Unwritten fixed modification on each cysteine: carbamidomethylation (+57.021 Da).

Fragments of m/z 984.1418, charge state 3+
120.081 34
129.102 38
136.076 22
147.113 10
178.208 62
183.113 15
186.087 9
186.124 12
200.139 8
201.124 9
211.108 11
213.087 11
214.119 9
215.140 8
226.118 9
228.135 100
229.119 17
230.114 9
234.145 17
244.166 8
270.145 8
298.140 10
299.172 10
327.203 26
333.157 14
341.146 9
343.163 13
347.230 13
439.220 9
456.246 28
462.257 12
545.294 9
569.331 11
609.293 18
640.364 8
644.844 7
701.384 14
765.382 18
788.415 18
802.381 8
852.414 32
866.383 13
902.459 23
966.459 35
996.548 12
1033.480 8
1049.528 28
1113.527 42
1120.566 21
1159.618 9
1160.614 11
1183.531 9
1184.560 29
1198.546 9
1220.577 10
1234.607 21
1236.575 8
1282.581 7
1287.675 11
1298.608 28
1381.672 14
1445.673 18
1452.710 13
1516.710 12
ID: INVELANKNYQM[Oxidation]AFNAFNSGVM[Oxidation]DLSK 99%
Modified residues: oxidation on M12 and oxidation on M22; Formula: C128H200N34O42S2; Monoisotopic mass: 2949.4001 Da; Precursor mass error: +1.2 ppm; Measured neutral mass: 2949.404 Da; Order not shown by the fragments: I1-N2, N7-N9, G20-V21
Fragment matches:
immonium F	120.081
y1-H2O	129.102
immonium Y	136.076
y1	147.113
int LS-H2O	183.113
int AN	186.087
int NV-CO	186.124
a2	200.139
int LS	201.124
b2-NH3	211.108
int NV	214.119
b2	228.135
int VE	229.119
y2	234.145
int LAN	299.172
b3	327.203
int AFN	333.157
int NVE	343.163
y3	347.230
b4-NH3	439.220
b4	456.246
y4	462.257
y5-CH4SO	545.294
b5	569.331
y5	609.293
b6	640.364
y7-CH4SO	701.384
y7	765.382
y8-CH4SO	788.415
y8	852.414
y9-CH4SO	902.459
y9	966.459
b9	996.548
y10-CH4SO	1049.528
y10	1113.527
y11-CH4SO	1120.566
b10	1159.618
b10 13C	1160.614
y11	1184.560
y12-CH4SO	1234.607
b22-NH3^2	1236.575
b11	1287.675
y12	1298.608
y13-CH4SO	1381.672
y13	1445.673
y14-CH4SO	1452.710
y14	1516.710

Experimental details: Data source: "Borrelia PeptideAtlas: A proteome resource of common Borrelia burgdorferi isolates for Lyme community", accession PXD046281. Material from Borreliella burgdorferi was analysed. Recorded for this sample: run type: fraction series; strain: B31-5A4; extract: total proteome, high pH reversed-phase fractionation; fraction: fraction 13.